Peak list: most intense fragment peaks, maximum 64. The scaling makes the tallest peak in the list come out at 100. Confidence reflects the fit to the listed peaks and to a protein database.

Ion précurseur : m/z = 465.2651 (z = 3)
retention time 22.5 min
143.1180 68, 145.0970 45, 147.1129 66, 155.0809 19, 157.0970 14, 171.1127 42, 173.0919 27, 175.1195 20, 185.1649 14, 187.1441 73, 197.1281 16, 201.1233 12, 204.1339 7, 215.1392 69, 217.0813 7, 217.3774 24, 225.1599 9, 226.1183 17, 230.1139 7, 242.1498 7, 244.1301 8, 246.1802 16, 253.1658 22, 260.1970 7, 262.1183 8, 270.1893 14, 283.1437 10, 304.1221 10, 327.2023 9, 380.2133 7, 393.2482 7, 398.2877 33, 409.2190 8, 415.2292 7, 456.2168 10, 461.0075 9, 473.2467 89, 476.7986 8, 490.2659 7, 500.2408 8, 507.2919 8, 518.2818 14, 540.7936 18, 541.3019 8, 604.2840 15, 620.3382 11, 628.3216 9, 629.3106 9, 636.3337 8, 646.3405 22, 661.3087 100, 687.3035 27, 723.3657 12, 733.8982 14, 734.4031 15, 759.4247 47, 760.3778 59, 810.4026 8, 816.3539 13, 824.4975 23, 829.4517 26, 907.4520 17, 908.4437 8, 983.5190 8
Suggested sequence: TLVPGPPGSSRPTK
Probability: 90%
PTMs: none | Elemental formula: C61H104N18O19 | Calculated monoisotopic mass: 1392.7725 Da | Error: +0.7 ppm | Matched intensity: 22% | Bond coverage: 5 of 13 | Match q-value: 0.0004 | Measured neutral mass: 1392.773 Da
Peak identities:
y1: 147.1129
a2: 187.1441
b2-H2O: 197.1281
b2: 215.1392
y3-H2O: 327.2023
b4-H2O: 393.2482
y8^2: 415.2292
y11^2: 540.7936
y8: 829.4517
y10: 983.5190
Probable co-eluting peptide: IRKPTLDKPSSENFVK (4+, m/z 465.52): y2 246.1802, b3 398.2877, y4 507.2919, y5 636.3337, y6 723.3657, y7 810.4026, b7 824.4975, y8 907.4520

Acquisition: This one is from Bos taurus. Sample conditions: material: anterior pituitary; treatment: high plane of nutrition; time: 21 weeks of age. The proteins had been digested by trypsin. Run on Q Exactive HF, fragmented with HCD.